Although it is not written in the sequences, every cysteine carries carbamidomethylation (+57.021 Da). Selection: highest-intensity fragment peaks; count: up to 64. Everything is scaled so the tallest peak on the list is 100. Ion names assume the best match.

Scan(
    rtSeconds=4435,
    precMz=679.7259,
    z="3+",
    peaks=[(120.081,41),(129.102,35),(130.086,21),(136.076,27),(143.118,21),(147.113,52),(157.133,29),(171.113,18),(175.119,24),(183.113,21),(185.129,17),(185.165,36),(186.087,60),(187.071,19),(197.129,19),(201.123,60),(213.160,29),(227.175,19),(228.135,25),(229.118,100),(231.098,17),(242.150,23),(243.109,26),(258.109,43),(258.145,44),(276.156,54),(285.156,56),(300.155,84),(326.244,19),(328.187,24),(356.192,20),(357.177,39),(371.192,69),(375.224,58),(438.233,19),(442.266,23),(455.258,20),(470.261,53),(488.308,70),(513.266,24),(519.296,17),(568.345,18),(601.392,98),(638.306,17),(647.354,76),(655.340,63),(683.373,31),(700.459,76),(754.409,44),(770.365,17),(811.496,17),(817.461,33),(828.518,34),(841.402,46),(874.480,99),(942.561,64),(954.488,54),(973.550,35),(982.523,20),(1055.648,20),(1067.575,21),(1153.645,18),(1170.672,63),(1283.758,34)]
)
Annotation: 147.113 is y1 +K, 276.156 is y2 +E, 375.224 is y3 +V, 488.308 is y4 +L, 601.392 is y5 +L, 700.459 is y6 +V, 828.518 is y7 +Q, 942.561 is y8 +N, 1055.648 is y9 +L, 1170.672 is y10 +D, 1283.758 is y11 +L, 229.118 is b2 +LD, 300.155 is b3 +A, 371.192 is b4 +A, 470.261 is b5 +V, 655.340 is b7 +GQ, 754.409 is b8 +V, 982.523 is b10 +LD, 129.102 is y1-H2O, 130.086 is y1-NH3, 258.145 is y2-H2O, 811.496 is y7-NH3, 1153.645 is y10-NH3, 201.123 is a2, 442.266 is a5, 143.118 is AV-CO internal, 171.113 is AV internal, 185.165 is VL-CO internal, 186.087 is GQ internal, 187.071 is DA internal, 213.160 is VL internal, 227.175 is LL internal, 228.135 is QV internal, 243.109 is NQ internal, 258.109 is DAA internal, 285.156 is VGQ internal, 326.244 is VLL internal, 328.187 is VLD internal, 356.192 is LNQ internal, 357.177 is DAAV internal, 455.258 is LNQV internal
Suggested sequence: LDAAVGQVLDLNQVLLVEK
Confidence: 99%
Could also be: none
Formula: C91H157N23O29 | Calculated monoisotopic mass: 2036.1518 Da | Error: +2.0 ppm | Explained intensity: 71% | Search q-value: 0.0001 | Protein: Large ribosomal subunit protein bL21 (rplU, A0A857DFP0) | Species: Dehalobacter restrictus | Measured neutral mass: 2036.156 Da
Apparently also in the isolation window: ALGGEQVDAILVGGIGAGALMK (3+), giving 185.129 is b2, 242.150 is b3, 519.296 is y5, 647.354 is y7, 770.365 is b8, 817.461 is y9, 841.402 is b9, 874.480 is y10, 954.488 is b10, 973.550 is y11, 1067.575 is b11

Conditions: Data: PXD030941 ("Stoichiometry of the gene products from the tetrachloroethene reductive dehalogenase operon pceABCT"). Origin (species): Dehalobacter restrictus. Peptides were produced with trypsin as the protease. Mass spectrometer Orbitrap Exploris 480, fragmentation HCD.